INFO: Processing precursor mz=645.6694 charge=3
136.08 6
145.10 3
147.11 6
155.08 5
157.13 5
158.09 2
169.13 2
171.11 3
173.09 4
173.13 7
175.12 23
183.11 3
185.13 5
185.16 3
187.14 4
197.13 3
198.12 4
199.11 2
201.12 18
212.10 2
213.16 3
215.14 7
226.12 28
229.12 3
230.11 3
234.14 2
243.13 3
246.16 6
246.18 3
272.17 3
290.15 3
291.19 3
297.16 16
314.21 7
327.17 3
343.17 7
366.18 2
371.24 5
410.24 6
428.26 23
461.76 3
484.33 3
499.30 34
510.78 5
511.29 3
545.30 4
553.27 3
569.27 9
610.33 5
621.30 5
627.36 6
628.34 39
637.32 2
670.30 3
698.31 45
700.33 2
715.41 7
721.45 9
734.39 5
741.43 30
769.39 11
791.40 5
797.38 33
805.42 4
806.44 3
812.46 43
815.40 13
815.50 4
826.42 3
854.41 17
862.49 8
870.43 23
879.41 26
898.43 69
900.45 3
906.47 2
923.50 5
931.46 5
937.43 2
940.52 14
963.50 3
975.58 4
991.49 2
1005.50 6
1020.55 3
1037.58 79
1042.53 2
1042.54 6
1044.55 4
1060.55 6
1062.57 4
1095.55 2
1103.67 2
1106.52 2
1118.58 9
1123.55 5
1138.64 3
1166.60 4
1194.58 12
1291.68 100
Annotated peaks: y10 at 1037.58 | b8 at 898.43 | b6 at 698.31 | y8 at 812.46 | y6 at 628.34 | y5 at 499.30 | b7 at 797.38 | y7 at 741.43 | PQ internal at 226.12 | a8 at 870.43 | y4 at 428.26 | y1 at 175.12 | VT internal at 201.12 | PQA internal at 297.16 | y9 at 940.52 | b11 at 1194.58 | a7 at 769.39 | b5 at 569.27 | VT-CO internal at 173.13 | b3 at 343.17 | LE-CO internal at 215.14 | PQAL internal at 410.24 | y10-NH3++ at 510.78 | y9-NH3 at 923.50 | GP internal at 155.08 | y6-H2O at 610.33 | b10 at 1123.55 | AL internal at 185.13 | y3 at 371.24 | AL-CO internal at 157.13 | PQ-CO internal at 198.12 | b10-H2O++ at 553.27 | EV internal at 229.12 | y10-NH3 at 1020.55 | LE internal at 243.13 | TP-CO internal at 171.11 | TPQ internal at 327.17 | y9-H2O++ at 461.76 | PV internal at 197.13 | VT-H2O internal at 183.11 | PV-CO internal at 169.13 | TP internal at 199.11 | y1-NH3 at 158.09 | b4-NH3++ at 212.10
Best hit: RGEPEEVTPQALEAGPVR (99%)
Matched intensity: 64%
Bond coverage: 13 of 17
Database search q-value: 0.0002
From protein: Sensory transduction protein RegX3 (regX1, A0ABY3Z1A2)
Protein positions: 119-136
Organism: Streptomyces rimosus
Neutral mass: 1933.986 Da
Order taken from the database: R1-E3, P4-E5, P16-V17

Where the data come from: Source species: Streptomyces rimosus subsp. rimosus. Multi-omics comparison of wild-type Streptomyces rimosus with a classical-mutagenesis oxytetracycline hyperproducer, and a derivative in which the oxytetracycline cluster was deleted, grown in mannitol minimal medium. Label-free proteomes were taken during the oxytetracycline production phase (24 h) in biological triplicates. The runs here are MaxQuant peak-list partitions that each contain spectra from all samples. Sample conditions: material: cells. Enzyme used for proteolysis: trypsin. Data were collected on Q Exactive HF. Note that fragments of known charge are reported as if singly charged.